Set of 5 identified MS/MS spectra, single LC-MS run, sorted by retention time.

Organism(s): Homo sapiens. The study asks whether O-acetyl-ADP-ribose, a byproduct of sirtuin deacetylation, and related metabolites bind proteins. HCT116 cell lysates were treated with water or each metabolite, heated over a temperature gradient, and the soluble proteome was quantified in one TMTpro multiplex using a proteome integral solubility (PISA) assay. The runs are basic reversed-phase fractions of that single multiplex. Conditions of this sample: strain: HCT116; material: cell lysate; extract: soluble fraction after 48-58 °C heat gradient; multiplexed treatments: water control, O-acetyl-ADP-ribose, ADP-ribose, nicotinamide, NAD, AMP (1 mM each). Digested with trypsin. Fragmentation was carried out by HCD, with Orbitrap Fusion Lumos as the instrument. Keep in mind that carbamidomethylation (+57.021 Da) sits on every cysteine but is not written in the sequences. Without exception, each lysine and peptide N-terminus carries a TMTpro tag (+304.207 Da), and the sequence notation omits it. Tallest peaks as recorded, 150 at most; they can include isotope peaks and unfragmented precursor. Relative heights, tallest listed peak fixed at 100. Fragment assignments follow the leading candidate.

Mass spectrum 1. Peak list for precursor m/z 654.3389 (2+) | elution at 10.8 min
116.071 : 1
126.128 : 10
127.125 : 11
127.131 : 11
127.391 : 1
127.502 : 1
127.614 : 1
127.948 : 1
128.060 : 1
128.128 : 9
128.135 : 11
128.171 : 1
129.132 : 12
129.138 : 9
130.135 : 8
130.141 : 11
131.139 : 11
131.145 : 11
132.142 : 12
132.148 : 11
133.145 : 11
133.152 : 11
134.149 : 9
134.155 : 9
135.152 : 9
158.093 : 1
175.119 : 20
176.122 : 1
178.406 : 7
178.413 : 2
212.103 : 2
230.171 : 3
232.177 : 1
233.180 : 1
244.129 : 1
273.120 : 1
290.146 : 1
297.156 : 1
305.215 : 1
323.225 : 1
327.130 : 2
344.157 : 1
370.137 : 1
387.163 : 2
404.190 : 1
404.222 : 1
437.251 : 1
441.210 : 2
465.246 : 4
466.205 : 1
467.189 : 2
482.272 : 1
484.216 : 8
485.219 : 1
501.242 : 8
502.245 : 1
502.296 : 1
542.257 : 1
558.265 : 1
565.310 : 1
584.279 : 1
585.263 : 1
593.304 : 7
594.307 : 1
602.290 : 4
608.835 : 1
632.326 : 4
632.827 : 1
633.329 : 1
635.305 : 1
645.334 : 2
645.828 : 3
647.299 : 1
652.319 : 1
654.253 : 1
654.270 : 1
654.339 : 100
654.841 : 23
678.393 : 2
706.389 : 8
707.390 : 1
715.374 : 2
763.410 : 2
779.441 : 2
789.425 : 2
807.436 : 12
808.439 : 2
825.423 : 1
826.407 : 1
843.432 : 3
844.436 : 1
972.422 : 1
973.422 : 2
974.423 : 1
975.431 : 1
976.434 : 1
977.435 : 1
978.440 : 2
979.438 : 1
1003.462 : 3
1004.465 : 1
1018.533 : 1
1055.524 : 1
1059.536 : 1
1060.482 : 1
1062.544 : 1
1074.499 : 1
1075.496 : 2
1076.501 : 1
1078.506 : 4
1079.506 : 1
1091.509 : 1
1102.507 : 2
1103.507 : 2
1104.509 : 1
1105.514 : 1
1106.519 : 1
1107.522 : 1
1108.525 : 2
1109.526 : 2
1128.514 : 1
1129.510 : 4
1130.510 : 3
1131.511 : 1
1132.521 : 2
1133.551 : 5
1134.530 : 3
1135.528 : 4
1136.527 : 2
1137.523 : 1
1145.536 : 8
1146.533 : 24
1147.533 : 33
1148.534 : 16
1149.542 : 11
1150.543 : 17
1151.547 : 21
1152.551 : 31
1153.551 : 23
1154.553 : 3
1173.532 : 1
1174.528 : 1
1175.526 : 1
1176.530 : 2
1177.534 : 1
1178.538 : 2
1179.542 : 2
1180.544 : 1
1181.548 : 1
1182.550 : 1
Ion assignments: y1+ +R at 175.119 | y2+ +D at 290.146 | y3+ +N at 404.190 | y4+ +P at 501.242 | y5+ +T at 602.290 | y6+ +L at 715.374 | y7+ +Q at 843.432 | b1+ +C at 465.246 | b2+ +Q at 593.304 | b3+ +L at 706.389 | b4+ +T at 807.436 | b6+ +PN at 1018.533 | b7+ +D at 1133.551 | y1-NH3+ at 158.093 | y2-NH3+ at 273.120 | y3-NH3+ at 387.163 | y4-NH3+ at 484.216 | y5-H2O+ at 584.279 | y5-NH3+ at 585.263 | y7-H2O+ at 825.423 | y7-NH3+ at 826.407 | b4-H2O+ at 789.425 | a1+ at 437.251 | a2+ at 565.310 | a3+ at 678.393 | a4+ at 779.441 | prec-H2O++ at 645.334 | prec-NH3++ at 645.828 | prec++ at 654.339 | internal PND at 327.130 | intact tag at 305.215 | reporter ion at 126.128 | reporter ion at 127.125 | reporter ion at 127.131 | reporter ion at 128.128 | reporter ion at 128.135 | reporter ion at 129.132 | reporter ion at 129.138 | reporter ion at 130.135 | reporter ion at 130.141 | reporter ion at 131.139 | reporter ion at 131.145 | reporter ion at 132.142 | reporter ion at 132.148 | reporter ion at 133.145 | reporter ion at 133.152 | reporter ion at 134.149 | reporter ion at 134.155 | reporter ion at 135.152 | y1+ M+1 at 176.122 | y4-NH3+ M+1 at 485.219 | y4+ M+1 at 502.245 | b2+ M+1 at 594.307 | prec++ M+1 at 654.841 | b3+ M+1 at 707.390 | b4+ M+1 at 808.439 | y7+ M+1 at 844.436
Proposed peptides: {"CQLTPNDR": 0.99}
Mods: only the fixed ones | Mass error: +0.6 ppm | Bonds covered: 7 of 7 | From protein: Integrin-linked kinase-associated serine/threonine phosphatase 2C (ILKAP, Q9H0C8) | Position in protein: 312-319 | Taxon: Homo sapiens

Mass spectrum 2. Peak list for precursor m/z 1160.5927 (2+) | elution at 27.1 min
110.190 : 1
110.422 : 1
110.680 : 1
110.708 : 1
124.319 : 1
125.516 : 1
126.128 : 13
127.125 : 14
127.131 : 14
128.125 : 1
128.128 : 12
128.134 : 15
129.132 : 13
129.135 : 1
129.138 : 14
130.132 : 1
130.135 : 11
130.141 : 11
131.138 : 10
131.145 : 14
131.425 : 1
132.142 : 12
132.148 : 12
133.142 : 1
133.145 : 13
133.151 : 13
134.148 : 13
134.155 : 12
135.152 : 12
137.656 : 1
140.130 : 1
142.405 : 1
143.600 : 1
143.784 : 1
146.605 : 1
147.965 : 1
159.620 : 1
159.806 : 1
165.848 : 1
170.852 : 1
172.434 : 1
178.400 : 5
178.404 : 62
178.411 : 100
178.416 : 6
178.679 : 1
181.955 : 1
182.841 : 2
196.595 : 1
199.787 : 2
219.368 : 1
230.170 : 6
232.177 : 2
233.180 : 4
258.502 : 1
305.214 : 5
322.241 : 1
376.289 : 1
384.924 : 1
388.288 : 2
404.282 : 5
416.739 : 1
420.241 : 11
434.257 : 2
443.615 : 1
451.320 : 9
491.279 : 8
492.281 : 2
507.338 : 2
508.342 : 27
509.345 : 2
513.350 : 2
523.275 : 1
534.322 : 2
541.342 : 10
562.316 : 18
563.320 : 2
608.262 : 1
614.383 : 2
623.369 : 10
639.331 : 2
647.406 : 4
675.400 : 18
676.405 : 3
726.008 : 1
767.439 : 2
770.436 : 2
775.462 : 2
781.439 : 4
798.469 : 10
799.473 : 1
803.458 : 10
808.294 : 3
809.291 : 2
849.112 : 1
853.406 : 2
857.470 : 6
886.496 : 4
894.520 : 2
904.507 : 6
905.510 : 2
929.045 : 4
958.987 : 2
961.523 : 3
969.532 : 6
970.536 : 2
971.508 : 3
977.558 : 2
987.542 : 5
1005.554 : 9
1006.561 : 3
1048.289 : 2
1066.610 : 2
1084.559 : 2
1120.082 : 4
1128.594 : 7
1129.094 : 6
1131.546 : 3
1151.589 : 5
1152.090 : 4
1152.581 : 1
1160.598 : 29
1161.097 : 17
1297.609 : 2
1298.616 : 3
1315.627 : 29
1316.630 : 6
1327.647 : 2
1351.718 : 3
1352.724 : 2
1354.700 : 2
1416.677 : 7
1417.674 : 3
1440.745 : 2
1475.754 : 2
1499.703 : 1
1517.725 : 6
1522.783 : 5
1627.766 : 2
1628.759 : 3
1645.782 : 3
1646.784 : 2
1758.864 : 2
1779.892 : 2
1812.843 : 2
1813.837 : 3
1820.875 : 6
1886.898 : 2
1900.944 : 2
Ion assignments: y1+ +K at 451.320 | y2+ +G at 508.342 | y3+ +D at 623.369 | y4+ +F at 770.436 | y5+ +S at 857.470 | y6+ +N at 971.508 | y7+ +C at 1131.546 | y9+ +PS at 1315.627 | y10+ +T at 1416.677 | y11+ +T at 1517.725 | y12+ +Q at 1645.782 | y13+ +I at 1758.864 | y15+ +AA at 1900.944 | b1+ +D at 420.241 | b2+ +A at 491.279 | b3+ +A at 562.316 | b4+ +I at 675.400 | b5+ +Q at 803.458 | b6+ +T at 904.507 | b7+ +T at 1005.554 | b14+ at 1812.843 | y9-H2O+ at 1297.609 | y11-H2O+ at 1499.703 | y12-H2O+ at 1627.766 | y12-NH3+ at 1628.759 | b6-H2O+ at 886.496 | b7-H2O+ at 987.542 | a3+ at 534.322 | a4+ at 647.406 | a5+ at 775.462 | a7+ at 977.558 | prec-H2O++ at 1151.589 | prec++ at 1160.598 | intact tag at 305.214 | reporter ion at 126.128 | reporter ion at 127.125 | reporter ion at 127.131 | reporter ion at 128.125 | reporter ion at 128.128 | reporter ion at 128.134 | reporter ion at 129.132 | reporter ion at 129.135 | reporter ion at 129.138 | reporter ion at 130.132 | reporter ion at 130.135 | reporter ion at 130.141 | reporter ion at 131.138 | reporter ion at 131.145 | reporter ion at 132.142 | reporter ion at 132.148 | reporter ion at 133.142 | reporter ion at 133.145 | reporter ion at 133.151 | reporter ion at 134.148 | reporter ion at 134.155 | reporter ion at 135.152 | b2+ M+1 at 492.281 | y2+ M+1 at 509.345 | b3+ M+1 at 563.320 | b4+ M+1 at 676.405 | b6+ M+1 at 905.510 | b7+ M+1 at 1006.561 | prec-H2O++ M+1 at 1152.090 | prec++ M+1 at 1161.097 | y9-H2O+ M+1 at 1298.616 | y9+ M+1 at 1316.630 | y10+ M+1 at 1417.674 | y12+ M+1 at 1646.784 | b14+ M+1 at 1813.837
Proposed peptides: {"DAAIQTTPSCNSFDGK": 0.99}
Mods: only the fixed ones | Mass error: +2.0 ppm | Bonds covered: 14 of 15 | From protein: Cordon-bleu protein-like 1 (COBLL1, Q53SF7) | Position in protein: 601-616 | Taxon: Homo sapiens

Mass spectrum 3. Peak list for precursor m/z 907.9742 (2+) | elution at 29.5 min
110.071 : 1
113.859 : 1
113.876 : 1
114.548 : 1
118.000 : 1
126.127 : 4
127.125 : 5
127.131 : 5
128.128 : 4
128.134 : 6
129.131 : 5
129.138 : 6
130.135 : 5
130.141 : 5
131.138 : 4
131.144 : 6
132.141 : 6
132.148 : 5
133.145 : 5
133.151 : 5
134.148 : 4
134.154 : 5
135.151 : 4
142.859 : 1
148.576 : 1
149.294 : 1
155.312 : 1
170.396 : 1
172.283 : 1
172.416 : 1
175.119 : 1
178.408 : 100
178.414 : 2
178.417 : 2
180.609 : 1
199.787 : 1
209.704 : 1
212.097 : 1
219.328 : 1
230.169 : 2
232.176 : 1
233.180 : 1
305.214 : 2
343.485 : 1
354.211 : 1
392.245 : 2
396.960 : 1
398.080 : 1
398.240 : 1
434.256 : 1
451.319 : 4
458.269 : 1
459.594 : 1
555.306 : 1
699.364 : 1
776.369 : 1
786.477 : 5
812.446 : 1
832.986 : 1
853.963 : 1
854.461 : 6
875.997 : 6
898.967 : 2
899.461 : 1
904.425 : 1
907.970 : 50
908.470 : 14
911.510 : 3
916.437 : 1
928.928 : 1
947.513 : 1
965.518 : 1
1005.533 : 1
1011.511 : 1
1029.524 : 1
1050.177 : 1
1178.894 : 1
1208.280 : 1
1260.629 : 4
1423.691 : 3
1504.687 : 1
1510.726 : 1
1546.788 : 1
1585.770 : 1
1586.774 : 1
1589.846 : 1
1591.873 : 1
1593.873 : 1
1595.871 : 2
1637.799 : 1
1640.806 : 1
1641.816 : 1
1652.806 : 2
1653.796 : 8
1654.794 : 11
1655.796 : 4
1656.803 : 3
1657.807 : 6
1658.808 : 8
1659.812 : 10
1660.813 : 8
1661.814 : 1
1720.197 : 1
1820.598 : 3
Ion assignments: y1+ +R at 175.119 | y4+ +SPV at 458.269 | y7+ +SAC at 776.369 | y8+ +Q at 904.425 | y12+ at 1260.629 | y13+ +Y at 1423.691 | b1+ +S at 392.245 | b2+ +Y at 555.306 | b4+ +GS at 699.364 | b5+ +L at 812.446 | b6+ +V at 911.510 | b13+ at 1640.806 | y3-NH3+ at 354.211 | prec-H2O++ at 898.967 | prec++ at 907.970 | intact tag at 305.214 | reporter ion at 126.127 | reporter ion at 127.125 | reporter ion at 127.131 | reporter ion at 128.128 | reporter ion at 128.134 | reporter ion at 129.131 | reporter ion at 129.138 | reporter ion at 130.135 | reporter ion at 130.141 | reporter ion at 131.138 | reporter ion at 131.144 | reporter ion at 132.141 | reporter ion at 132.148 | reporter ion at 133.145 | reporter ion at 133.151 | reporter ion at 134.148 | reporter ion at 134.154 | reporter ion at 135.151 | prec++ M+1 at 908.470 | b13+ M+1 at 1641.816
Proposed peptides: {"SYGSLVQSACSPVR": 0.90}
Mods: only the fixed ones | Mass error: +1.2 ppm | Bonds covered: 8 of 13 | From protein: LysM and putative peptidoglycan-binding domain-containing protein 1 (LYSMD1, Q96S90) | Position in protein: 23-36 | Taxon: Homo sapiens

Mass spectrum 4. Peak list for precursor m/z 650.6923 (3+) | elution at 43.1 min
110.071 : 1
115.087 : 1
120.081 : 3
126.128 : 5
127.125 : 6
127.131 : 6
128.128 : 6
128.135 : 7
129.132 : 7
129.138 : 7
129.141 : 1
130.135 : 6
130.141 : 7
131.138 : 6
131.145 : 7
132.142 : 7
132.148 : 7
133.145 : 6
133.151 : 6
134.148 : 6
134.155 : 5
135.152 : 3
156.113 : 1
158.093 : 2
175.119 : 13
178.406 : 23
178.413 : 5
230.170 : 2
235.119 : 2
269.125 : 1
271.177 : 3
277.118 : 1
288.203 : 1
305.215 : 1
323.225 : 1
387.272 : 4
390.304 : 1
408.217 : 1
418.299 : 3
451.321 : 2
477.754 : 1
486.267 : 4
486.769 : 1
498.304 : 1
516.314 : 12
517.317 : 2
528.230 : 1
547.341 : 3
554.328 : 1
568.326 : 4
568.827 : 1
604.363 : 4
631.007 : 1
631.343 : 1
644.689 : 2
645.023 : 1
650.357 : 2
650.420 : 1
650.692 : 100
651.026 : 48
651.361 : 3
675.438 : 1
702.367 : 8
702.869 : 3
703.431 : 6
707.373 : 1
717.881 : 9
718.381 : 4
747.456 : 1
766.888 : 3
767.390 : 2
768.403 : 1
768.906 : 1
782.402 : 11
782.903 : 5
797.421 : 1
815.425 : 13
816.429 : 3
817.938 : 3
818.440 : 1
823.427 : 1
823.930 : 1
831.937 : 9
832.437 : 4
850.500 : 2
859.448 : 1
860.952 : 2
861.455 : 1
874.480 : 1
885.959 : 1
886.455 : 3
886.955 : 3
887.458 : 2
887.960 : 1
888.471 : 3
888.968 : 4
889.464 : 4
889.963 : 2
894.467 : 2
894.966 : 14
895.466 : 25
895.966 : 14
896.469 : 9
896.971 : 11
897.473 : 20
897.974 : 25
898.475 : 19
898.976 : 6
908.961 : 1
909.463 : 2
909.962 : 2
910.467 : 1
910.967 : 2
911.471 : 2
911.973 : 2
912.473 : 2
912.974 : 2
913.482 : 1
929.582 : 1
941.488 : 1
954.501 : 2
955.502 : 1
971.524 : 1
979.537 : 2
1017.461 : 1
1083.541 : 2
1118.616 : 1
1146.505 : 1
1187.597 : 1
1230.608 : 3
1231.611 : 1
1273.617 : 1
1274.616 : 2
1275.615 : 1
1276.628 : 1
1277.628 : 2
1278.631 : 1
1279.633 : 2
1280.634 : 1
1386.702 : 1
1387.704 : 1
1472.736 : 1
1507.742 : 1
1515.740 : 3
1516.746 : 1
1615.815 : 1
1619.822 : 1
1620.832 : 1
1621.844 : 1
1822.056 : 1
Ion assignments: y1+ +R at 175.119 | y2+ +I at 288.203 | y3+ +V at 387.272 | y4+ +E at 516.314 | y5+ +D at 631.343 | y7+ +PS at 815.425 | y7++ at 408.217 | y8+ +R at 971.524 | y8++ at 486.267 | y12++ at 702.367 | y13++ +E at 766.888 | b1+ +I at 418.299 | b2+ +E at 547.341 | b3+ +G at 604.363 | b4+ +V at 703.431 | b5+ +F at 850.500 | b6+ +E at 979.537 | b7++ +R at 568.326 | b10++ +PSD at 717.881 | b11++ +E at 782.402 | b12++ +V at 831.937 | b13++ +I at 888.471 | y1-NH3+ at 158.093 | y2-NH3+ at 271.177 | y4-H2O+ at 498.304 | y7-H2O+ at 797.421 | y8-NH3+ at 954.501 | y8-NH3++ at 477.754 | y9-NH3+ at 1083.541 | y10-NH3+ at 1230.608 | y12-NH3+ at 1386.702 | y13-NH3+ at 1515.740 | b7-NH3+ at 1118.616 | b12-NH3++ at 823.427 | a1+ at 390.304 | a4+ at 675.438 | prec-H2O+++ at 644.689 | prec+++ at 650.692 | internal FE at 277.118 | internal PSDEV at 528.230 | immonium F at 120.081 | intact tag at 305.215 | reporter ion at 126.128 | reporter ion at 127.125 | reporter ion at 127.131 | reporter ion at 128.128 | reporter ion at 128.135 | reporter ion at 129.132 | reporter ion at 129.138 | reporter ion at 129.141 | reporter ion at 130.135 | reporter ion at 130.141 | reporter ion at 131.138 | reporter ion at 131.145 | reporter ion at 132.142 | reporter ion at 132.148 | reporter ion at 133.145 | reporter ion at 133.151 | reporter ion at 134.148 | reporter ion at 134.155 | reporter ion at 135.152 | y8++ M+1 at 486.769 | y4+ M+1 at 517.317 | b7++ M+1 at 568.827 | prec-H2O+++ M+1 at 645.023 | prec+++ M+1 at 651.026 | prec+++ M+2 at 651.361 | y12++ M+1 at 702.869 | b10++ M+1 at 718.381 | y13++ M+1 at 767.390 | b11++ M+1 at 782.903 | y7+ M+1 at 816.429 | b12-NH3++ M+1 at 823.930 | b12++ M+1 at 832.437 | b13++ M+1 at 888.968 | b13++ M+2 at 889.464 | b13++ M+3 at 889.963 | y8-NH3+ M+1 at 955.502 | y10-NH3+ M+1 at 1231.611 | y12-NH3+ M+1 at 1387.704 | y13-NH3+ M+1 at 1516.746
Proposed peptides: {"IEGVFERPSDEVIR": 0.99}
Mods: only the fixed ones | Mass error: +0.4 ppm | Bonds covered: 12 of 13 | From protein: Inositol-tetrakisphosphate 1-kinase (ITPK1, Q13572) | Position in protein: 250-263 | Taxon: Homo sapiens

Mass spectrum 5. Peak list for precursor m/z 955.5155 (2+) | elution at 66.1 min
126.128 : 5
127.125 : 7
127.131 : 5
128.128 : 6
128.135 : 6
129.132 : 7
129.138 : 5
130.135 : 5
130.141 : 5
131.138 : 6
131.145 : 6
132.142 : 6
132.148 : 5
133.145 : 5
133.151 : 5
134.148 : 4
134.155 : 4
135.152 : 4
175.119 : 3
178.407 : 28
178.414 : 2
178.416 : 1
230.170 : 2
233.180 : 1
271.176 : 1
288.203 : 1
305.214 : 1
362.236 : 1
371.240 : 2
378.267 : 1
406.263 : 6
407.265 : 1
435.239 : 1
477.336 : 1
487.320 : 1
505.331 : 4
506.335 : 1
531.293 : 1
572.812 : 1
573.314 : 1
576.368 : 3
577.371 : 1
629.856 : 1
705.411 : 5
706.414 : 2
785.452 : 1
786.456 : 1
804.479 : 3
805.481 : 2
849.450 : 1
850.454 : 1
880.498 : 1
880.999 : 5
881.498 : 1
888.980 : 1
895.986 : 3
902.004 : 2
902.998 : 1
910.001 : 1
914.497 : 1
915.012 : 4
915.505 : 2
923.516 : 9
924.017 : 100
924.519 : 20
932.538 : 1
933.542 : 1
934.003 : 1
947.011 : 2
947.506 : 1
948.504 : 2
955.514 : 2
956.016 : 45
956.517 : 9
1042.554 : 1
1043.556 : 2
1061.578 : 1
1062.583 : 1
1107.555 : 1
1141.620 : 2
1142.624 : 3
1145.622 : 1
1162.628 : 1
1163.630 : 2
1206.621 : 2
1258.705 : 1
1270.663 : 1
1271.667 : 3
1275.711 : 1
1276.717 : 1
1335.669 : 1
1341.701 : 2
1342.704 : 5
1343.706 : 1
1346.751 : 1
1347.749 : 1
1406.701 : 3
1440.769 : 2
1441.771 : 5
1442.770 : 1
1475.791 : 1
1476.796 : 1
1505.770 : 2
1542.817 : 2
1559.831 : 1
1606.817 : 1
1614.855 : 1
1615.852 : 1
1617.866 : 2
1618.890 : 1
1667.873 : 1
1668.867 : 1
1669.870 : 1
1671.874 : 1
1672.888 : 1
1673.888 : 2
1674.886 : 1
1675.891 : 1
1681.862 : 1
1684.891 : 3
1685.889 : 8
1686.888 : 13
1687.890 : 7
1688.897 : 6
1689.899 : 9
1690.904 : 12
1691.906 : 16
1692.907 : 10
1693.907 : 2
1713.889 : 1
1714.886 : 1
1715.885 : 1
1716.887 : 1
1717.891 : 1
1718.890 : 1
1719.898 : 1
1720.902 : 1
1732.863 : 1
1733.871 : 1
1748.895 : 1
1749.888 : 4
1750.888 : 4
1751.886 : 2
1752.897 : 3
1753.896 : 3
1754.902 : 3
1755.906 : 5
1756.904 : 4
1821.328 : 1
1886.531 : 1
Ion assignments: y1+ +R at 175.119 | y2+ +I at 288.203 | y3+ +M(ox) at 435.239 | y7+ at 849.450 | b1+ +T at 406.263 | b2+ +V at 505.331 | b3+ +A at 576.368 | b4+ +E at 705.411 | b5+ +V at 804.479 | b6+ +Q at 932.538 | b7+ +E at 1061.578 | b8+ +T at 1162.628 | b9+ +L at 1275.711 | b10+ +A at 1346.751 | b11+ +E at 1475.791 | y2-NH3+ at 271.176 | y3-CH4SO+ at 371.240 | y7-CH4SO+ at 785.452 | y8-CH4SO+ at 914.497 | y9-CH4SO+ at 1042.554 | y10-CH4SO+ at 1141.620 | y11-CH4SO+ at 1270.663 | y12-CH4SO+ at 1341.701 | y13-CH4SO+ at 1440.769 | b2-H2O+ at 487.320 | b13-H2O+ at 1717.891 | a1+ at 378.267 | a2+ at 477.336 | prec-CH4SO++ at 923.516 | prec-NH3++ at 947.011 | prec++ at 955.514 | intact tag at 305.214 | reporter ion at 126.128 | reporter ion at 127.125 | reporter ion at 127.131 | reporter ion at 128.128 | reporter ion at 128.135 | reporter ion at 129.132 | reporter ion at 129.138 | reporter ion at 130.135 | reporter ion at 130.141 | reporter ion at 131.138 | reporter ion at 131.145 | reporter ion at 132.142 | reporter ion at 132.148 | reporter ion at 133.145 | reporter ion at 133.151 | reporter ion at 134.148 | reporter ion at 134.155 | reporter ion at 135.152 | b1+ M+1 at 407.265 | b2+ M+1 at 506.335 | b3+ M+1 at 577.371 | b4+ M+1 at 706.414 | y7-CH4SO+ M+1 at 786.456 | b5+ M+1 at 805.481 | y7+ M+1 at 850.454 | b6+ M+1 at 933.542 | prec-NH3++ M+1 at 947.506 | y9-CH4SO+ M+1 at 1043.556 | b7+ M+1 at 1062.583 | b9+ M+1 at 1276.717 | b10+ M+1 at 1347.749 | b11+ M+1 at 1476.796 | b13-H2O+ M+1 at 1718.890 | b13-H2O+ M+2 at 1719.898 | b13-H2O+ M+3 at 1720.902
Proposed peptides: {"TVAEVQETLAEM(ox)IR": 0.90}
Mods: oxidation on M12 | Mass error: +0.7 ppm | Bonds covered: 13 of 13 | From protein: Gem-associated protein 5 (GEMIN5, Q8TEQ6) | Position in protein: 1373-1386 | Taxon: Homo sapiens